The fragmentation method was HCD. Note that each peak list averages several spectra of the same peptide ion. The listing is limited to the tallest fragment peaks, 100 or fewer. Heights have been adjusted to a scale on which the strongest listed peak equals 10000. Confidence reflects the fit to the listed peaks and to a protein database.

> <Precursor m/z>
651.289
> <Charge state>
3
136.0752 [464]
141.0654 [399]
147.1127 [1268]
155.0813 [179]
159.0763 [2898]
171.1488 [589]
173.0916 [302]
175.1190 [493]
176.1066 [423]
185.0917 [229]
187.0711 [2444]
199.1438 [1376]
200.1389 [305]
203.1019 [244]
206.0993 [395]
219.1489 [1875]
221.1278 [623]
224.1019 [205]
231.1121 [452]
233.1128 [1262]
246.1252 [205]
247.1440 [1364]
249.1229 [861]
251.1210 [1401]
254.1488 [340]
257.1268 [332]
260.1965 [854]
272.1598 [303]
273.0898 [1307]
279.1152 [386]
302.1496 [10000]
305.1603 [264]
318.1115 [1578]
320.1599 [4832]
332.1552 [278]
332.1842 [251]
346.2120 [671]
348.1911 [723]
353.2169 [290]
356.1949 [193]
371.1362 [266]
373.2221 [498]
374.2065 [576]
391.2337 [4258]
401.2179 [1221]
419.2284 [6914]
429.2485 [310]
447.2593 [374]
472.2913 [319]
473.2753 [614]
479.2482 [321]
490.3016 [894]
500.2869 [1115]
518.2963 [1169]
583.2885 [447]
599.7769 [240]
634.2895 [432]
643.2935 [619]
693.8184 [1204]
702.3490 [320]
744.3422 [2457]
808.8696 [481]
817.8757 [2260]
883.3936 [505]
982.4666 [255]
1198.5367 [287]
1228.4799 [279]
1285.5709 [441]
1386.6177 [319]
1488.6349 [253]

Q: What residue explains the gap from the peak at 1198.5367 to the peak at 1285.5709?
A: Gap 87.0342: serine (S), residue mass 87.0320.

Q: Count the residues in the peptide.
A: Number of residues: 16.

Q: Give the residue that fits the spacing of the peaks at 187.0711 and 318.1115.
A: The gap equals 131.0404 and corresponds to methionine (M), which has a residue mass of 131.0405.

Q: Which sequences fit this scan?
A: DAMFTTSSENREYC(cam)IK [99%]

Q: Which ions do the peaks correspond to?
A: Imm-Y (136.0752); y1 (147.1127); a2 (159.0763); b2 (187.0711); y2 (260.1965); b3 (318.1115); y4 (583.2885); y9++ (599.7769); y10-H2O++ (634.2895); y10++ (643.2935); y11++ (693.8184); y12++ (744.3422); y13-H2O++ (808.8696); y13++ (817.8757); y14++ (883.3936); y7 (982.4666); y9 (1198.5367); y10 (1285.5709); y11 (1386.6177)